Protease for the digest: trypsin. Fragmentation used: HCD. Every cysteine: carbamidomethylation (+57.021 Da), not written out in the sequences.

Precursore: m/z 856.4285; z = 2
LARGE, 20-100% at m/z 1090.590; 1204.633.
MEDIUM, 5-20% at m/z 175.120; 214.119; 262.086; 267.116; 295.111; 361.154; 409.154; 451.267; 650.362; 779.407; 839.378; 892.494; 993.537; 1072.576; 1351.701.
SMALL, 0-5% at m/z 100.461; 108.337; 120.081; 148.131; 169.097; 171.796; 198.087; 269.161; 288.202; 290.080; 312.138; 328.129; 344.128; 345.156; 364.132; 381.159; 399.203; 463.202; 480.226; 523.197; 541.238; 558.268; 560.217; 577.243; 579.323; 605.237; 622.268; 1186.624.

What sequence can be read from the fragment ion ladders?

Converting the precursor at m/z 856.4285 (2+) to neutral mass gives 1710.842 Da.

y ions read from the C-terminal end; the starting point is water plus a proton (19.018):
y1 175.120: +156.102 = R
y2 288.202: +113.082 = L/I
y3 451.267: +163.065 = Y
y4 579.323: +128.056 = Q
y5 650.362: +71.039 = A
y6 779.407: +129.045 = E
y7 892.494: +113.087 = L/I
y8 993.537: +101.043 = T
y9 1090.590: +97.053 = P
y10 1204.633: +114.043 = N
y11 1351.701: +147.068 = F
Difference between MH+ and the last y ion: 360.15 = a gap (residues unknown)

From the N-terminus, the b series, with one proton (1.007) as its origin:
b2 214.119: +213.112 = a gap, perhaps G + R, or N + V
b3 361.154: +147.035 = M(+15.99)
b5 622.268: +261.114 = a gap, perhaps F + N

What the steps support is <213.112>M[Oxidation]FNPTLEAQYLR; they leave the rest open. L stands for leucine or isoleucine, which have the same mass.

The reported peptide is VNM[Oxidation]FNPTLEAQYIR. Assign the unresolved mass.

VN weighs 213.111, for the gap of 213.112.
Peptide mass: 1710.840 Da (calculated).

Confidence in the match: 0.99
Ion assignments: 1090.59 -> y9+ | 1204.63 -> y10+ | 361.15 -> b3+ | 779.41 -> y6+ | 1351.70 -> y11+ | 650.36 -> y5+ | 214.12 -> b2+ | 262.09 -> internal NM[Oxidation] | 409.15 -> internal NM[Oxidation]F | 175.12 -> y1+ | 892.49 -> y7+ | 295.11 -> internal M[Oxidation]F | 993.54 -> y8+ | 267.12 -> internal M[Oxidation]F-CO | 451.27 -> y3+ | 1072.58 -> y9-H2O+ | 523.20 -> internal NM[Oxidation]FN | 579.32 -> y4+ | 605.24 -> b5-NH3+ | 622.27 -> b5+ | 558.27 -> b5-CH4SO+ | 1186.62 -> y10-H2O+ | 120.08 -> immonium F | 288.20 -> y2+ | 344.13 -> b3-NH3+